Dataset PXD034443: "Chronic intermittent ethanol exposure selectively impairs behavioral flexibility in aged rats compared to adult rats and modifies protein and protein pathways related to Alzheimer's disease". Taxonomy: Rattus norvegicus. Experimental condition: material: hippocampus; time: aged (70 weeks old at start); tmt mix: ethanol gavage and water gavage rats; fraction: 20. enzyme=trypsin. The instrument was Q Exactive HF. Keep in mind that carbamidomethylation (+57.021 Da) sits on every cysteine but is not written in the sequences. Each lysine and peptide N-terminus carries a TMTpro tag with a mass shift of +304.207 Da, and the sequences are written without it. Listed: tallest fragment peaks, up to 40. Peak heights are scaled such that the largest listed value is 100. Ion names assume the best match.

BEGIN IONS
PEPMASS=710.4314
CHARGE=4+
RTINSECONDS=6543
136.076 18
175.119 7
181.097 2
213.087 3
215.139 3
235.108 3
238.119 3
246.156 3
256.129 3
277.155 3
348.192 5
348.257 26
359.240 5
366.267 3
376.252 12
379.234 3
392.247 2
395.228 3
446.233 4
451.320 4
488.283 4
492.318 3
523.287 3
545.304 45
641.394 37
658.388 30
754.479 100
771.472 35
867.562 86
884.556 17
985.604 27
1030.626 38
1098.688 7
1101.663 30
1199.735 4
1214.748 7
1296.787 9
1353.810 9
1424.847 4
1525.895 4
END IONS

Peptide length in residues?
Number of residues: 25.

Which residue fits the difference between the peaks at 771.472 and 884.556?
The step is 113.084; leucine or isoleucine (L/I) has residue mass 113.084 and matches it.

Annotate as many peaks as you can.
mz,ion
175.119,y1 +R
246.156,y2 +A
359.240,y3 +L
488.283,y4 +E
545.304,y5 +G
658.388,y6 +L
771.472,y7 +L
884.556,y8 +I
985.604,y9 +T
1098.688,y10 +L
1199.735,y11 +T
1296.787,y12 +P
1353.810,y13 +G
1424.847,y14 +A
1525.895,y15 +T
376.252,b1 +A
641.394,b4 +PPA
754.479,b5 +L
867.562,b6 +I
1030.626,b7 +Y
1101.663,b8 +A
1214.748,b9 +L
348.257,a1
215.139,internal TL
235.108,internal YA
238.119,internal GPT-18
256.129,internal GPT
277.155,internal IY
348.192,internal IYA
379.234,internal PPAL
492.318,internal PPALI
136.076,imm(Y)

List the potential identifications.
APPALIYALVTAGPTLTILLGELAR (confidence 99%)

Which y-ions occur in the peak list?
y1, y2, y3, y4, y5, y6, y7, y8, y9, y10, y11, y12, y13, y14 and y15.

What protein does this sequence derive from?
Phospholipid phosphatase-related protein type 2 (Plppr2, Q6W5G4), residues 69 to 93.

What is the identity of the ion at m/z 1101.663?
m/z 1101.663 corresponds to b8, i.e. the first 8 residues (APPALIYA), charge 1+.